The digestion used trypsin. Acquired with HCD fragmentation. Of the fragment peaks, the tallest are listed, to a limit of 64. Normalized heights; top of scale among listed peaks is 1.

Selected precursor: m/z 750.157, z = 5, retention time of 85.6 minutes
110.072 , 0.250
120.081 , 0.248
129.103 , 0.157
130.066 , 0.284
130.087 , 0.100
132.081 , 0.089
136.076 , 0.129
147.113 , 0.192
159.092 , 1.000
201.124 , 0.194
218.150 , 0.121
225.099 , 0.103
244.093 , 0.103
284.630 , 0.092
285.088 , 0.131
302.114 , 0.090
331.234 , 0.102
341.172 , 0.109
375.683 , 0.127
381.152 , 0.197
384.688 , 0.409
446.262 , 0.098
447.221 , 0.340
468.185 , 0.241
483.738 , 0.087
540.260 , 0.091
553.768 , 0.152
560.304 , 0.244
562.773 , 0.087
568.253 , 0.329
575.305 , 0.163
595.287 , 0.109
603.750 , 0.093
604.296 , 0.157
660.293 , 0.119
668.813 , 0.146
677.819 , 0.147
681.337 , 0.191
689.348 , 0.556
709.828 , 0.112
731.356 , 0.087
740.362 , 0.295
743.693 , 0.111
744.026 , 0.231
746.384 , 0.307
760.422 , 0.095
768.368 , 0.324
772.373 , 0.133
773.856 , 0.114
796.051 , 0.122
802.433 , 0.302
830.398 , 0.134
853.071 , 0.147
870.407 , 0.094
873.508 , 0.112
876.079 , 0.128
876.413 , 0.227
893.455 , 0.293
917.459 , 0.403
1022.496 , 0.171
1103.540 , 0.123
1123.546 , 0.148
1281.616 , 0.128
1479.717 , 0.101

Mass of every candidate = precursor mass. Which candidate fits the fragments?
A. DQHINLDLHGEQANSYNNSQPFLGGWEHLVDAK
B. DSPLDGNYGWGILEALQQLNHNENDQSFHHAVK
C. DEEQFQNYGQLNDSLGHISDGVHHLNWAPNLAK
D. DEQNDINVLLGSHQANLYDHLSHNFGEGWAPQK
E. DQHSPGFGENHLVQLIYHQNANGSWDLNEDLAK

DQHSPGFGENHLVQLIYHQNANGSWDLNEDLAK, labeled E. Matched b and y fragment ions: 4 for A, 2 for B, 3 for C, 1 for D and 21 for E.

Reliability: 99%
Identified fragments: imm(H) = 110.072; imm(F) = 120.081; y1-H2O = 129.103; y1-NH3 = 130.087; imm(Y) = 136.076; y1 = 147.113; imm(W) = 159.092; y2-NH3 = 201.124; y2 = 218.150; int(HS) = 225.099; b2 = 244.093; int(WD) = 302.114; y3 = 331.234; b3 = 381.152; y4 = 446.262; b4 = 468.185; y5 = 575.305; b11++ = 603.750; b12++ = 660.293; y6 = 689.348; b13++ = 709.828; b20+++ = 772.373; b14++ = 773.856; b21+++ = 796.051; y7 = 802.433; b15++ = 830.398; b23+++ = 853.071; y23+++ = 893.455; y8 = 917.459; y9 = 1103.540